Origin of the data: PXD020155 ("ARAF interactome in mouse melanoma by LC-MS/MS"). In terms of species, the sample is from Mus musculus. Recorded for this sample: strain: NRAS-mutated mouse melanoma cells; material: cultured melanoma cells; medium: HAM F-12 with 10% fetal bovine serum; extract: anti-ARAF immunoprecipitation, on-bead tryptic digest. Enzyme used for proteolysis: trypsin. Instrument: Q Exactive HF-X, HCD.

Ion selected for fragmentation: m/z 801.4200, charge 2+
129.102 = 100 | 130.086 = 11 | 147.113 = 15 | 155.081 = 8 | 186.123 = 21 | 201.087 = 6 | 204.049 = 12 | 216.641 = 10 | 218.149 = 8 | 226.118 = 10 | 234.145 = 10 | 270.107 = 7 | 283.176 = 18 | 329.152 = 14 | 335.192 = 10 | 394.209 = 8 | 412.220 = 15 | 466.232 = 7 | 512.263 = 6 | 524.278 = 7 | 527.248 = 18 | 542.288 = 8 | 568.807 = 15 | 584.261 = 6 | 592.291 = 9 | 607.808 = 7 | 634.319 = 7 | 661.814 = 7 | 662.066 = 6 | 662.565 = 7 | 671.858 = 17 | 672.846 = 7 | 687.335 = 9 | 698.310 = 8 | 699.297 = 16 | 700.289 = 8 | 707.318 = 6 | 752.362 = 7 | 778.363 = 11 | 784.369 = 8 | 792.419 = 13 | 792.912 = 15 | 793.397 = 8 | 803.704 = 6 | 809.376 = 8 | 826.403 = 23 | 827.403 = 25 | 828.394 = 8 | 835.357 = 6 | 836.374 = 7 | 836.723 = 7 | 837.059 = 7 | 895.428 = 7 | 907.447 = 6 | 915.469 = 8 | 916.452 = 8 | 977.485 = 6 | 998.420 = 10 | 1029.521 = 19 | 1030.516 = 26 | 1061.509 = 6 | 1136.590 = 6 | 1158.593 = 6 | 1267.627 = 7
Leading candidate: RGDKETPPAALMTSK
Confidence: 0.99
PTMs: none
Error: +0.7 ppm
Protein: Protein PRRC2A (Prrc2a, Q7TSC1)
Species: Mus musculus
Residues the ladder does not order: R1-D3, K4-T6, P7-A10
Ion assignments: 129.102 = y1-H2O; 147.113 = y1; 568.807 = b11^2; 792.912 = p-NH3^2; 329.152 = b3; 792.419 = p-H2O^2; 130.086 = y1-NH3; 335.192 = y3; 234.145 = y2; 687.335 = b6; 466.232 = y4; 1267.627 = b12; 634.319 = b12^2; 512.263 = b10^2; 1136.590 = b11